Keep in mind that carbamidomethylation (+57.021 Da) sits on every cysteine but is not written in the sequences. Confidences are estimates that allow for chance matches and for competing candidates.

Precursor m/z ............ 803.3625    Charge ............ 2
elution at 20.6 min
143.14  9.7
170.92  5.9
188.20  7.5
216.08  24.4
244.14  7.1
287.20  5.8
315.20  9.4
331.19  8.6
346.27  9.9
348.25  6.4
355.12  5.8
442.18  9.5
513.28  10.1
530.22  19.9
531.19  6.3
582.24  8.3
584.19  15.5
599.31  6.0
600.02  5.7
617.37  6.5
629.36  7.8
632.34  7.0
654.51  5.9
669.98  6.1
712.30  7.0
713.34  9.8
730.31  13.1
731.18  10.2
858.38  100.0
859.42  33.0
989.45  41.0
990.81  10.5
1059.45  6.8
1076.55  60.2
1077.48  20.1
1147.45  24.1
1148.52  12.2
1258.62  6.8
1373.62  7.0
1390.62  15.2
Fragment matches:
188.20	a2
216.08	b2
331.19	b3
346.27	y3
442.18	b4-NH3
513.28	b5-NH3
530.22	b5
531.19	b5 iso1
599.31	b6-H2O
617.37	b6
629.36	y12-H2O²⁺
632.34	y6
730.31	b7-H2O
858.38	y8
859.42	y8 iso1
989.45	y9
1059.45	y10-NH3
1076.55	y10
1077.48	y10 iso1
1147.45	y11
1148.52	y11 iso1
1258.62	y12-NH3
1373.62	y13-NH3
1390.62	y13
Peptide: NTDQASMPENTAAQK
Match confidence: very high, 99%
Next best: none
Modifications: none
Calculated mass: 1604.7100 Da
Error: +0.2 ppm
Matched intensity: 78%
Cleavages seen: 8 of 14
Protein match: Myosin-10 isoform X1 (myh10, A0A8M3BA62)
Taxon: Danio rerio

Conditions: This sample is of Danio rerio origin. Sample details: material: extracellular vesicles. Proteins were subjected to digestion with trypsin. Instrument: LTQ Orbitrap; fragmentation: HCD. The fragment scans are low resolution (about ±0.5 m/z).